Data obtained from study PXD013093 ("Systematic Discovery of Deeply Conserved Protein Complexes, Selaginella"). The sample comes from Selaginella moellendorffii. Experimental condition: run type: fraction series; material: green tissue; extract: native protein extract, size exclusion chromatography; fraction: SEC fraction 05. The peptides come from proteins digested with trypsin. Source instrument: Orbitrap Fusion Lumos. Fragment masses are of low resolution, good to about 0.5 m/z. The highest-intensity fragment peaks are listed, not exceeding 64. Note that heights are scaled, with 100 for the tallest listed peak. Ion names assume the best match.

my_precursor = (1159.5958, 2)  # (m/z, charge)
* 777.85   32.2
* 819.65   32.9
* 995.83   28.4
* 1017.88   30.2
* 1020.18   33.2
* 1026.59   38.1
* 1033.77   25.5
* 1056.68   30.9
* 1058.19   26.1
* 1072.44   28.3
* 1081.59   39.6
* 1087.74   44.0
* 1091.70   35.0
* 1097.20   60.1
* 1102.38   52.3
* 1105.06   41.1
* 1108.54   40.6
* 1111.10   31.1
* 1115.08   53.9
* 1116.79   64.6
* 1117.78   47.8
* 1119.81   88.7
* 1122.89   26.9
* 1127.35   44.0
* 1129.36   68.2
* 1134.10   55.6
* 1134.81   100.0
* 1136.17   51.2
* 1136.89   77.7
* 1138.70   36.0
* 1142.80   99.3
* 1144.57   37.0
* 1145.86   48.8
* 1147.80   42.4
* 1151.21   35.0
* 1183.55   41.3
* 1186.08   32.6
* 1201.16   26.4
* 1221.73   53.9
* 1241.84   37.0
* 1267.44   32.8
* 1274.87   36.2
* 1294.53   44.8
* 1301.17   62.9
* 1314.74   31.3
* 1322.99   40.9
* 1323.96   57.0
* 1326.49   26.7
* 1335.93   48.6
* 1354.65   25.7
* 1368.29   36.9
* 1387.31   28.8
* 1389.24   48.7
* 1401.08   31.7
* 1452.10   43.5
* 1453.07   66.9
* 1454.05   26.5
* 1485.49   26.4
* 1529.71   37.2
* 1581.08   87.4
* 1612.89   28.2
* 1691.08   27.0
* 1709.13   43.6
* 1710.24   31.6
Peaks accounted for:
1134.81: y(11)
1221.73: y(12)
1322.99: y(13)
819.65: y(8)
1612.89: b(15)
1033.77: y(10)
Plausible peptides:
#1 QLQQIQGAETSTTIINAEASSK | 90%
Modified residues: none | Chemical formula: C96H164N28O38 | Precursor error: +0.4 ppm | Bond coverage: 6 of 21 | Measured neutral mass: 2317.177 Da | Order taken from the database: Q1-E9, T13-I14, N16-K22